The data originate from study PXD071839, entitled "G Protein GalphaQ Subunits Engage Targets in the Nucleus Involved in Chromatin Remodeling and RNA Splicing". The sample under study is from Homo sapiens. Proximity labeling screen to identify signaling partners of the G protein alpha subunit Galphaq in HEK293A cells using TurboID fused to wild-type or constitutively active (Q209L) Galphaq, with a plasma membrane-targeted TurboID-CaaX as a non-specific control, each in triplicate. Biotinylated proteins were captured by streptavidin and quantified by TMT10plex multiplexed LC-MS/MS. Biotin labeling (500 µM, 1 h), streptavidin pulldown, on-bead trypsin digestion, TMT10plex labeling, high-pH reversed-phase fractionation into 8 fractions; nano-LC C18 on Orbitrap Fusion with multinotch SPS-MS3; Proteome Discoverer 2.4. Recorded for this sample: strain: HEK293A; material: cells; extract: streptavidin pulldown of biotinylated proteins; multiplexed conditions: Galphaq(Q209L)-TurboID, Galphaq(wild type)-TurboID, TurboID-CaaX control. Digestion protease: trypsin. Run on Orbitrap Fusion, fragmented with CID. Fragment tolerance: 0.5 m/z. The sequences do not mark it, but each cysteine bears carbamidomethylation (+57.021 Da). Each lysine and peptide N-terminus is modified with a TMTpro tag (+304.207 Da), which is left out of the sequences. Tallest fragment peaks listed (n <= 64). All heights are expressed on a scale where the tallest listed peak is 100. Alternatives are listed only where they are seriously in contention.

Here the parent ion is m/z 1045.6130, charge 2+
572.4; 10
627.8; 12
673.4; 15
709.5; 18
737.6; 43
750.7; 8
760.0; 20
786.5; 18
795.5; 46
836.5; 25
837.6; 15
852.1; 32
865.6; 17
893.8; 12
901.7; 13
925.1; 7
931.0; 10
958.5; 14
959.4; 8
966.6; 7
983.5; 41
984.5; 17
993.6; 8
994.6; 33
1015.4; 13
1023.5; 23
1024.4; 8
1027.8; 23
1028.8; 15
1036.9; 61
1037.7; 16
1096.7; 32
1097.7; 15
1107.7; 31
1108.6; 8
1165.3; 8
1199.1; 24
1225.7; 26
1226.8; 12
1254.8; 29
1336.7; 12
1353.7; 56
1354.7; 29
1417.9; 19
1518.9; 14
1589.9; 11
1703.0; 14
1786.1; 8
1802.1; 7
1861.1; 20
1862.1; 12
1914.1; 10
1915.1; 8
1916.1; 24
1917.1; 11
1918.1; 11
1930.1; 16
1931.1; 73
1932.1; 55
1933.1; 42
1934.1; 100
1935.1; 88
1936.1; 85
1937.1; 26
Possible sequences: {"KQEIFYTAIVNR": "firm"}
Monoisotopic mass: 2089.2181 Da
Mass error: -3.2 ppm
Explained intensity: 47%
Neutral mass: 2089.211 Da
Residues the ladder does not order: none
Ion assignments:
m/z 572.4: y(5)
m/z 673.4: y(6)
m/z 836.5: y(7)
m/z 983.5: y(8)
m/z 1096.7: y(9)
m/z 1225.7: y(10)
m/z 1353.7: y(11)
m/z 737.6: b(1)
m/z 865.6: b(2)
m/z 994.6: b(3)
m/z 1107.7: b(4)
m/z 1254.8: b(5)
m/z 1417.9: b(6)
m/z 1518.9: b(7)
m/z 760.0: b(7)++
m/z 1589.9: b(8)
m/z 795.5: b(8)++
m/z 1703.0: b(9)
m/z 852.1: b(9)++
m/z 1802.1: b(10)
m/z 901.7: b(10)++
m/z 1916.1: b(11)
m/z 1336.7: y(11)-NH3
m/z 709.5: a(1) or b(6)++
m/z 1036.9: precursor-H2O++
m/z 984.5: y(8) isotope
m/z 1097.7: y(9) isotope
m/z 1108.6: b(4) isotope
m/z 1354.7: y(11) isotope
m/z 1917.1: b(11) isotope